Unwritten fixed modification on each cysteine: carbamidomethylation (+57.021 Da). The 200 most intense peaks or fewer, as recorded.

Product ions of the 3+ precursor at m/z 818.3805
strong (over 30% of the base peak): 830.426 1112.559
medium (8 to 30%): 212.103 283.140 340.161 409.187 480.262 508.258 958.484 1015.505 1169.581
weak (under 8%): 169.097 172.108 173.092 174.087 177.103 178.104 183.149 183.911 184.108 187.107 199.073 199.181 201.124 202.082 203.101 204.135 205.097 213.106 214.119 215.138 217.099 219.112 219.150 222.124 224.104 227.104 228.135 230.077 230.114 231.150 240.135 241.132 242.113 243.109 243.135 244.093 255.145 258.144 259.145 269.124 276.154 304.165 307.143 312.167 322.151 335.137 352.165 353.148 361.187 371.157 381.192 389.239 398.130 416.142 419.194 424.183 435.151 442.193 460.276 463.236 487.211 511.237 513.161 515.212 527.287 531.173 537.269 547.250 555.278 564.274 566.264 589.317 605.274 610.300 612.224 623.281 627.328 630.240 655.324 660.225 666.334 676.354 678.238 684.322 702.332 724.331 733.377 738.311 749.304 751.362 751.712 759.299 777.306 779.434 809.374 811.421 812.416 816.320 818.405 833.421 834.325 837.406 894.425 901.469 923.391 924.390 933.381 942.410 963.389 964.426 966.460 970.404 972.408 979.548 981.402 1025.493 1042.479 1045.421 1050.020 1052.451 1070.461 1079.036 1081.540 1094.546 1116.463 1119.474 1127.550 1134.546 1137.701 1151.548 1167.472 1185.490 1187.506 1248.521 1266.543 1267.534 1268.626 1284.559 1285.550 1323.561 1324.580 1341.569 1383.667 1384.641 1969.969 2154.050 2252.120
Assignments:
276.154 y2 +EK
389.239 y3 +I
460.276 y4 +A
589.317 y5 +E
676.354 y6 +S
733.377 y7 +G
830.426 y8 +P
901.469 y9 +A
958.484 y10 +G
1015.505 y11 +G
1112.559 y12 +P
1169.581 y13 +G
1383.667 y15 +DV
205.097 b2 +GF
352.165 b3 +F
409.187 b4 +G
508.258 b5 +V
655.324 b6 +F
942.410 b9 +DGD
1070.461 b11 +GA
1185.490 b12 +D
1284.559 b13 +V
1341.569 b14 +G
258.144 y2-H2O
222.124 y4-NH3(2+)
1094.546 y12-H2O
964.426 y21-H2O(2+)
1042.479 y23-H2O(2+)
809.374 b8-H2O
924.390 b9-H2O
981.402 b10-H2O
1052.451 b11-H2O
1167.472 b12-H2O
1266.543 b13-H2O
1323.561 b14-H2O
177.103 a2
381.192 a4
480.262 a5
627.328 a6
169.097 internal-AP
212.103 internal-GPG
215.138 internal-IE-CO
224.104 internal-PGS-H2O
230.077 internal-GDG
242.113 internal-PGS
243.135 internal-IE
244.093 internal-DGA
269.124 internal-GPGG
283.140 internal-PGGA
304.165 internal-FGV
371.157 internal-PGSE
419.194 internal-GVFD
435.151 internal-FDGD
442.193 internal-PGSEA
555.278 internal-PGSEAI
178.104 a2 13C
213.106 internal-GPG 13C
Top hit: GFFGVFDGDGADVGPGGAPGSEAIEK, 0.99
Modified residues: none; Chemical formula: C109H157N27O38; Monoisotopic mass: 2452.1183 Da; Error: +0.6 ppm; Matched intensity: 70%; Backbone bonds with an ion: 20 of 25; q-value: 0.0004; Precursor neutral mass: 2452.120 Da; Order taken from the database: G1-F2, D7-D9, G10-A11, E25-K26

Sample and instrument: Source organism: Verticillium dahliae JR2. The sample: strain: JR2; material: mycelium; medium: simulated xylem medium; time: 2 days; extract: GFP pull-down eluate. The digestion used trypsin. MS used: Q Exactive HF. These are deconvoluted peaks, so an ion of higher charge, the precursor included, can appear at its 1+ m/z.